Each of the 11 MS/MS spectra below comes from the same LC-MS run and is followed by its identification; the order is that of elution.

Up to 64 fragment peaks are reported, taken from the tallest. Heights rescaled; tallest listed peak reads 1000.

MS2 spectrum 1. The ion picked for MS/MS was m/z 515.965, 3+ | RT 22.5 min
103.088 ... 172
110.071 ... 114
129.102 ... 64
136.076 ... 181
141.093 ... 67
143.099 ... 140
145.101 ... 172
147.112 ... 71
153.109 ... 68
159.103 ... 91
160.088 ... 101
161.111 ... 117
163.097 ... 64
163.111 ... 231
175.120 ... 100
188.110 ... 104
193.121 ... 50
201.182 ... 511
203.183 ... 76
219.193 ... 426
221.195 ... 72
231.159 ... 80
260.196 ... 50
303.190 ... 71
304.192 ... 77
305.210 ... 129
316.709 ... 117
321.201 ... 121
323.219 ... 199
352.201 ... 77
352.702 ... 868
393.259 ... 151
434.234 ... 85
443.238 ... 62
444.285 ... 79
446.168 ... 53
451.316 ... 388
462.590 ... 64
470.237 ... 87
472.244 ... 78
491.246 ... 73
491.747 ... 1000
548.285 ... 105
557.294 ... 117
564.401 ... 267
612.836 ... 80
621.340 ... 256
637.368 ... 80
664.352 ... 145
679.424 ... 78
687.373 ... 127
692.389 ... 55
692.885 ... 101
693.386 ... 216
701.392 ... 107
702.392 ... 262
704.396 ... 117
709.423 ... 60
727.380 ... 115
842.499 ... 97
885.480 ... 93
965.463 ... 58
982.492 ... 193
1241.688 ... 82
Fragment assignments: 136.076 imm(Y); 231.159 b1²⁺; 305.210 whole tag; 352.702 b3²⁺; 434.234 b4²⁺; 451.316 y1; 491.747 b5²⁺; 548.285 b6²⁺; 564.401 y2; 679.424 y3; 687.373 b3-NH3; 704.396 b3; 842.499 y4; 965.463 b5-NH3; 982.492 b5
Interpretation: [+304.2054]-RQDYDLK[+304.2054]
Reliability: 98%
Alternatives: -

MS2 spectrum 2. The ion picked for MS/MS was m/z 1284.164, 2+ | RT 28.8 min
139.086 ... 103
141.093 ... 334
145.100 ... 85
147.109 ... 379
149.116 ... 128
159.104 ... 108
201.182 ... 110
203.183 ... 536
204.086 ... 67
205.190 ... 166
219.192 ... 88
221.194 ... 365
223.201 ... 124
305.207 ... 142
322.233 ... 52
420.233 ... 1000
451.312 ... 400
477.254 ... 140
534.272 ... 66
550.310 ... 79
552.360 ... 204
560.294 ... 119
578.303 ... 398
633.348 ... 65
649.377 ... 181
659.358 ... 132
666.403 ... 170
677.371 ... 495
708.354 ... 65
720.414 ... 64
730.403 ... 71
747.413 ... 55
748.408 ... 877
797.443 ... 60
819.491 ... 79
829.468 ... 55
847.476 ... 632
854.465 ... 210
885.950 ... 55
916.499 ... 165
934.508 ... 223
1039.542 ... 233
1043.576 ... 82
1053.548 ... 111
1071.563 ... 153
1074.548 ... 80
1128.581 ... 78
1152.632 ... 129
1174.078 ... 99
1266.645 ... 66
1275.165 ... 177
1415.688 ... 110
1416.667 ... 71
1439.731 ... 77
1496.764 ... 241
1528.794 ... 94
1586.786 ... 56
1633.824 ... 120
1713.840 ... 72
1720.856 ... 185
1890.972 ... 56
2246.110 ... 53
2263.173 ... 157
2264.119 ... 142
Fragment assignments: 420.233 b1; 451.312 y1; 477.254 b2; 550.310 a3; 552.360 y2; 560.294 b3-H2O; 578.303 b3; 649.377 y3-NH3; 659.358 b4-H2O; 666.403 y3; 677.371 b4; 708.354 b12²⁺; 720.414 a5; 730.403 b5-H2O; 748.408 b5; 797.443 y4; 829.468 b6-H2O; 847.476 b6; 854.465 y5; 885.950 b16²⁺; 916.499 b7-H2O; 934.508 b7; 1039.542 y7; 1043.576 a8; 1053.548 b8-H2O; 1071.563 b8; 1074.548 y19²⁺; 1128.581 b9; 1152.632 y8; 1275.165 parent-H2O²⁺; 1415.688 b12; 1439.731 y11; 1496.764 y12; 1528.794 b13; 1633.824 y13; 1713.840 b15; 1720.856 y14; 1890.972 y16
Interpretation: [+304.2054]-DGTVAVSHGGTELGQGMNTK[+304.2054]
Reliability: 99%
Alternatives: -

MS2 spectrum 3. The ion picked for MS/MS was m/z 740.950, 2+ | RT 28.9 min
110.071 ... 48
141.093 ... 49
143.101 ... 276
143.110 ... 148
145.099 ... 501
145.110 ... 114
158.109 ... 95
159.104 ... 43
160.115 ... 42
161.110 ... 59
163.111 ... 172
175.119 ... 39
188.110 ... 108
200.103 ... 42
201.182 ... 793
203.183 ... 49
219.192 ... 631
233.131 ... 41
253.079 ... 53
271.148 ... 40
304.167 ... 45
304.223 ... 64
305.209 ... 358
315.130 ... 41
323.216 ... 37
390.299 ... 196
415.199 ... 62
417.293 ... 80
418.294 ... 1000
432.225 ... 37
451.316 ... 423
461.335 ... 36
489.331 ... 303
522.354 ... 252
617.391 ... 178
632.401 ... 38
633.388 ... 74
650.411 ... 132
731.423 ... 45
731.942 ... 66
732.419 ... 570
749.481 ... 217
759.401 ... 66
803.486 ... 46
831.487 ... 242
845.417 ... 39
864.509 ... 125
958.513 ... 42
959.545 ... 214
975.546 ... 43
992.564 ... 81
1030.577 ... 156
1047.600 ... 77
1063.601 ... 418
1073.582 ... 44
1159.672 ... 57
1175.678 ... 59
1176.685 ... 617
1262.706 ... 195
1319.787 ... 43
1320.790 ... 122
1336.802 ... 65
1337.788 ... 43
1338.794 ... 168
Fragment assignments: 200.103 internal AQ; 305.209 whole tag; 315.130 internal AQD; 390.299 a1; 418.294 b1; 451.316 y1; 461.335 a2; 489.331 b2; 522.354 y2; 617.391 b3; 632.401 y3-H2O; 633.388 y3-NH3; 650.411 y3; 731.942 parent-H2O²⁺; 732.419 b4; 749.481 y4; 803.486 a5; 831.487 b5; 864.509 y5; 959.545 b6; 975.546 y6-NH3; 992.564 y6; 1030.577 b7; 1063.601 y7
Interpretation: [+304.2054]-IAQDVQAK[+304.2054]
Reliability: 99%
Alternatives: -

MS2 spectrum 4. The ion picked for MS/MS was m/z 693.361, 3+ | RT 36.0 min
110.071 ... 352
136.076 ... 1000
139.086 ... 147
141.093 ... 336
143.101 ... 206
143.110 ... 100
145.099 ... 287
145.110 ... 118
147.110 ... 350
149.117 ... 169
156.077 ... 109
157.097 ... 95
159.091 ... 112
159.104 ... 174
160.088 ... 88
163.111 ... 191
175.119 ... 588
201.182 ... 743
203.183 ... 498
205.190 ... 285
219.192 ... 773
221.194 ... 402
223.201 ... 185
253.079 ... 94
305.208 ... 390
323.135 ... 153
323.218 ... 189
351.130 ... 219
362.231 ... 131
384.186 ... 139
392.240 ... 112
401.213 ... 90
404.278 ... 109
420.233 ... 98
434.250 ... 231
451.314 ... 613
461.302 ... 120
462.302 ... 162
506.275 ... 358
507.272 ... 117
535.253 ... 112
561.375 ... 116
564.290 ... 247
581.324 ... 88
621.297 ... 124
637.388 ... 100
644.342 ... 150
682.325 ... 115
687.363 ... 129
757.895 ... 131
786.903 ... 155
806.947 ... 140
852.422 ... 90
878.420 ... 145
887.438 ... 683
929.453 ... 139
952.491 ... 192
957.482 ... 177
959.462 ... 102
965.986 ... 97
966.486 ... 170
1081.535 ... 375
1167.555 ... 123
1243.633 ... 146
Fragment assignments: 175.119 y1; 305.208 whole tag; 392.240 b1; 506.275 y4; 564.290 b3; 621.297 y5; 687.363 parent-H2O³⁺; 757.895 y10²⁺; 786.903 b9²⁺; 852.422 b10²⁺; 878.420 b6; 952.491 b12²⁺
Interpretation: [+304.2054]-SGDENAFK[+304.2054]DMVTR
Reliability: 99%
Alternatives: -

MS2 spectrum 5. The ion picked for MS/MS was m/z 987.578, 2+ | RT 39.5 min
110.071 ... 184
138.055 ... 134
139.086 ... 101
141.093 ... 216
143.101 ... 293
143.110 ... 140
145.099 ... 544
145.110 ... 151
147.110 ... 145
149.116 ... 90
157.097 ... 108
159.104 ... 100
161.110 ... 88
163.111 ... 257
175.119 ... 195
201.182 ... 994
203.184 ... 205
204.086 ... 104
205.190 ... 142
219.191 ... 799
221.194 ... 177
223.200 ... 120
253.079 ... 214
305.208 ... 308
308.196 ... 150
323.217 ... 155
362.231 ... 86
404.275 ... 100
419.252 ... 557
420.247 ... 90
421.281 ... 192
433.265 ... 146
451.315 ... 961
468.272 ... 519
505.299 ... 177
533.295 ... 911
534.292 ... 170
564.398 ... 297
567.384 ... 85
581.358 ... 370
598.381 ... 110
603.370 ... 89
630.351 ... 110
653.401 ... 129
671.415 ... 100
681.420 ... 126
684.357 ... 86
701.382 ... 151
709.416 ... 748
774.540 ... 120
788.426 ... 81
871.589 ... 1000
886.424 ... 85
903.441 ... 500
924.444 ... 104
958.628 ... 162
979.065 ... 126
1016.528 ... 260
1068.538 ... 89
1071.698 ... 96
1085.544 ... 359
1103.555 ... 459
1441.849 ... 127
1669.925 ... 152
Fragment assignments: 305.208 whole tag; 308.196 internal PPI; 419.252 b1; 421.281 internal PPII; 451.315 y1; 505.299 a2; 533.295 b2; 564.398 y2; 630.351 b3; 684.357 b4-NH3; 701.382 b4; 774.540 y4; 788.426 b5; 871.589 y5; 886.424 b6-NH3; 903.441 b6; 958.628 y6; 979.065 parent-NH3²⁺; 1016.528 b7; 1071.698 y7; 1085.544 b8-H2O; 1103.555 b8; 1441.849 y11
Interpretation: [+304.2054]-NNPASDLSPPIIK[+304.2054]
Reliability: 99%
Alternatives: -

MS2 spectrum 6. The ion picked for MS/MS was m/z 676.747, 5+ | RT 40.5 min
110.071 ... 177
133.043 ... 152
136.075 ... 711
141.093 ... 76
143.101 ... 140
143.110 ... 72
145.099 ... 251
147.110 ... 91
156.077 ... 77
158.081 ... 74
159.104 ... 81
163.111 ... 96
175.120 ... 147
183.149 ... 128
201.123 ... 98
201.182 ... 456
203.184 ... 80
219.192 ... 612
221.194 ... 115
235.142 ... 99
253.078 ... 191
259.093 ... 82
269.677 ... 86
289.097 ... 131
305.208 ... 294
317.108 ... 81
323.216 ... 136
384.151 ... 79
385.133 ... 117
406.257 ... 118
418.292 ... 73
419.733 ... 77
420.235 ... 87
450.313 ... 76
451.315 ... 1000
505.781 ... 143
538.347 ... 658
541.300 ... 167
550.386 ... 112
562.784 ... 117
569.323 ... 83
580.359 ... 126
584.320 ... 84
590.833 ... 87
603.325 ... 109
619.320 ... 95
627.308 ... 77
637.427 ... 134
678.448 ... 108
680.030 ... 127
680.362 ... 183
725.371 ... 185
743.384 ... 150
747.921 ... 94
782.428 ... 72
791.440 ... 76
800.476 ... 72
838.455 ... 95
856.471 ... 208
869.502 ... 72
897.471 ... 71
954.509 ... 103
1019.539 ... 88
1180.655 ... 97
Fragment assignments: 133.043 imm(C(cam)); 136.075 imm(Y); 269.677 y2²⁺; 406.257 b1; 451.315 y1; 538.347 y2; 569.323 b2; 725.371 b4-H2O; 743.384 b4; 800.476 y4; 838.455 b5-H2O; 856.471 b5
Interpretation: [+304.2054]-TYSSLC[+57.0215]QLEDDK[+304.2054]TC[+57.0215]NGVYVSK[+304.2054]
Reliability: 90%
Alternatives: -

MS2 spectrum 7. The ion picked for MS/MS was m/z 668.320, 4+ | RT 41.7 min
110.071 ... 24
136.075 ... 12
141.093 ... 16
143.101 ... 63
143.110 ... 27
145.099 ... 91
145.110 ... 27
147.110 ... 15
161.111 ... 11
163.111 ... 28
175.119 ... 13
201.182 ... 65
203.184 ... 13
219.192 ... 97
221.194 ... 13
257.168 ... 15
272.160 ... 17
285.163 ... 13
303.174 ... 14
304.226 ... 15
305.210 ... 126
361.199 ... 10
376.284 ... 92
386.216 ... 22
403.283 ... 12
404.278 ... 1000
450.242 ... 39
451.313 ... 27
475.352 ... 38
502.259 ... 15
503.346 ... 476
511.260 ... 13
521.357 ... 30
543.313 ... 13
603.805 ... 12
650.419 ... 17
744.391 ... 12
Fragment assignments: 110.071 imm(H); 136.075 imm(Y); 175.119 y1; 272.160 b2²⁺; 305.210 whole tag; 361.199 y2; 386.216 b4²⁺; 502.259 b6-H2O²⁺; 511.260 b6²⁺; 543.313 b2; 603.805 b8²⁺; 744.391 y5
Interpretation: [+304.2054]-THVEYSANQGSFADDFHVWR
Reliability: 90%
Alternatives: -

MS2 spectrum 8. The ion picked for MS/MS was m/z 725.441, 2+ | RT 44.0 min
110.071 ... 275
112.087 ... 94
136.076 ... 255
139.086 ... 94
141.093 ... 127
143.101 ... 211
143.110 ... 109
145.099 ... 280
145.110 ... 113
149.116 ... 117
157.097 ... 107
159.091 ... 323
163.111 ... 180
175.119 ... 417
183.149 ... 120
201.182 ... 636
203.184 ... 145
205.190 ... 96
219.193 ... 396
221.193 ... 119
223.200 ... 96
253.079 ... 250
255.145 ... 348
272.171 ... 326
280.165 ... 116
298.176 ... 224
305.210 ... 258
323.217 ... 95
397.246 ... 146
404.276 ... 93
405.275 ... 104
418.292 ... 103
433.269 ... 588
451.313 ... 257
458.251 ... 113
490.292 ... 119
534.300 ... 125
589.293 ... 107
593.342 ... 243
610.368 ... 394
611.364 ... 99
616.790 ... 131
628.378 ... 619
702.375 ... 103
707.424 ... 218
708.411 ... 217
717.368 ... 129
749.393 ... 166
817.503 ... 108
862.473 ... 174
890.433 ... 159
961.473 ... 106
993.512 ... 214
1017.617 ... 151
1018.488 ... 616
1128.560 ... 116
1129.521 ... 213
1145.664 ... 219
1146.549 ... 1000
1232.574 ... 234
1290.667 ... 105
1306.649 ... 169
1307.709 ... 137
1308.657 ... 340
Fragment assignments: 112.087 imm(R-NH3); 136.076 imm(Y); 175.119 y1; 305.210 whole tag; 405.275 a1; 433.269 b1; 534.300 y4; 817.503 b5
Interpretation: [+304.2054]-QSLALVPYVR
Reliability: 90%
Alternatives: -
Probably mixed in: [+304.2054]-QGAGMIMWPR (2+, m/z 725.88): 272.171 y2; 458.251 y3; 490.292 b2; 702.375 y5; 862.473 b6; 890.433 y7; 961.473 y8; 993.512 b7; 1018.488 y9

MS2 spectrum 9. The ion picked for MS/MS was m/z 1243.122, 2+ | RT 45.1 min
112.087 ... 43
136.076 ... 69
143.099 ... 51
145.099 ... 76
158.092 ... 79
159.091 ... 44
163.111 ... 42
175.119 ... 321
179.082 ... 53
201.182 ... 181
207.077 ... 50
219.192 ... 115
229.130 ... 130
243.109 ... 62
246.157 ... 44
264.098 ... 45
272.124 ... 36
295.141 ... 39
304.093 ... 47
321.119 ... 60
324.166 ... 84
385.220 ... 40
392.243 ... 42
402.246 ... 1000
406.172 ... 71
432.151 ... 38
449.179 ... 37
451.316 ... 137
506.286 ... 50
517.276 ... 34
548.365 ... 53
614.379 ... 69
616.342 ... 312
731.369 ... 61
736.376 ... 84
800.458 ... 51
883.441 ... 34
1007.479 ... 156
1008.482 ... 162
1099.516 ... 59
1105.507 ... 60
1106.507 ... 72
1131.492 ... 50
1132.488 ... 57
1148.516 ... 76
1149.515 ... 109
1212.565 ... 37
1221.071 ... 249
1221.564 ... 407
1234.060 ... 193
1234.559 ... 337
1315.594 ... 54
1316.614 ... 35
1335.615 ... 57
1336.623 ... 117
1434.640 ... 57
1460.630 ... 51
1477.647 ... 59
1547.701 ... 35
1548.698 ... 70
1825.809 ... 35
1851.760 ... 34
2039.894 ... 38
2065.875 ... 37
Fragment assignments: 136.076 imm(Y); 159.091 imm(W); 392.243 b1; 451.316 y1; 506.286 b2; 614.379 y2; 736.376 b4; 800.458 y3; 883.441 b5; 1099.516 b7; 1315.594 b9
Interpretation: [+304.2054]-SNTEFTDSEIQEWYK[+304.2054]
Reliability: 90%
Alternatives: -

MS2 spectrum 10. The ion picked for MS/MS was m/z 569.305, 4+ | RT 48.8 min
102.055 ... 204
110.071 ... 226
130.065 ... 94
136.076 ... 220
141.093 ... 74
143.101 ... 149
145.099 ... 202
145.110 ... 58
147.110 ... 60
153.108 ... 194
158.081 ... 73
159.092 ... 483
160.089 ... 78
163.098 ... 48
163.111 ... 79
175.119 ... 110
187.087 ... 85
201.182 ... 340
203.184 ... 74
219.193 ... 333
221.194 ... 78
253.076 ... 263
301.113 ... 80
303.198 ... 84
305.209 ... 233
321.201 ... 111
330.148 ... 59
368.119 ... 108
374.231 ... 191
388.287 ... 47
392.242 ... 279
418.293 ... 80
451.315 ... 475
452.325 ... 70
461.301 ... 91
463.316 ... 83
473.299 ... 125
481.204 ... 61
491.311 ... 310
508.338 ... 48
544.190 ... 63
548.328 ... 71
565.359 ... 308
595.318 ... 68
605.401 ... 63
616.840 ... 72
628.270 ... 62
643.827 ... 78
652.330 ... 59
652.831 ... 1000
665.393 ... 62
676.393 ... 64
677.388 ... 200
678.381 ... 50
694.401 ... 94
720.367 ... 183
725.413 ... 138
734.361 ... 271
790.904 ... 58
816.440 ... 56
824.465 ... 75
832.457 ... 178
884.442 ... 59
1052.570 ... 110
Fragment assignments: 102.055 imm(E); 110.071 imm(H); 136.076 imm(Y); 159.092 imm(W); 305.209 whole tag; 368.119 internal DHD; 392.242 b1; 451.315 y1; 463.316 a2; 473.299 b2-H2O; 481.204 internal LDHD; 491.311 b2; 548.328 y2-NH3; 565.359 y2; 595.318 b7²⁺; 643.827 b8-H2O²⁺; 652.831 b8²⁺; 676.393 y3-H2O; 677.388 b3; 694.401 y3; 734.361 b9²⁺; 790.904 b10²⁺; 824.465 b4; 1052.570 b6
Interpretation: [+304.2054]-SVWFLDHDYLENK[+304.2054]
Reliability: 99%
Alternatives: -

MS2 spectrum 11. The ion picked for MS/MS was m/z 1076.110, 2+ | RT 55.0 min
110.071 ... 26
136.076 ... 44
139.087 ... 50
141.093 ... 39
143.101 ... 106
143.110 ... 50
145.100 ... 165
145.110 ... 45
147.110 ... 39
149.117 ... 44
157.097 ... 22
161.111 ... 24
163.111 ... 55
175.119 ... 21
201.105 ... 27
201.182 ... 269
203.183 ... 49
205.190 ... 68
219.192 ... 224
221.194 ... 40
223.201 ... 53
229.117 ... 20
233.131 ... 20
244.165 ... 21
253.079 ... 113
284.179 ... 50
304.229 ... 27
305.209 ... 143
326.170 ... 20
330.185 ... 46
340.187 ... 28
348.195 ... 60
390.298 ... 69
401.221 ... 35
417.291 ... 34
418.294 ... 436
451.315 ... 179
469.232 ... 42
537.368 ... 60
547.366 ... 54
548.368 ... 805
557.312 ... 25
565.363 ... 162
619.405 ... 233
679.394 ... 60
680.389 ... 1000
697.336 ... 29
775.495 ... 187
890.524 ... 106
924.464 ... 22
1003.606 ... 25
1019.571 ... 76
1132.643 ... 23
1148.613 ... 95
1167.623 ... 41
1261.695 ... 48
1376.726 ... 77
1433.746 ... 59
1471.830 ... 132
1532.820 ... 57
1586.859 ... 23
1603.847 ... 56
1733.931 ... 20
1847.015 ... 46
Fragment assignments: 157.097 internal GV; 229.117 internal ID; 305.209 whole tag; 326.170 internal DPL; 340.187 internal PLE; 390.298 a1; 418.294 b1; 451.315 y1; 537.368 a2; 548.368 y2; 565.363 b2; 619.405 y3; 680.389 b3; 697.336 internal PLEEID; 775.495 y5; 890.524 b5; 1003.606 y7; 1019.571 b6; 1132.643 y8; 1148.613 b7; 1261.695 b8; 1376.726 b9; 1433.746 b10; 1471.830 y11; 1532.820 b11; 1586.859 y12; 1603.847 b12; 1733.931 y13
Interpretation: [+304.2054]-LFDPLEEIDGVAPK[+304.2054]
Reliability: 99%
Alternatives: -

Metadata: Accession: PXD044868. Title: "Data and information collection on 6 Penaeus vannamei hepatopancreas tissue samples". Species sampled: Penaeus vannamei. Sample conditions: material: hepatopancreas; treatment: white spot syndrome virus infection; time: 12 h post infection. Protease for the digest: trypsin. Tandem mass spectra were obtained on Q Exactive HF.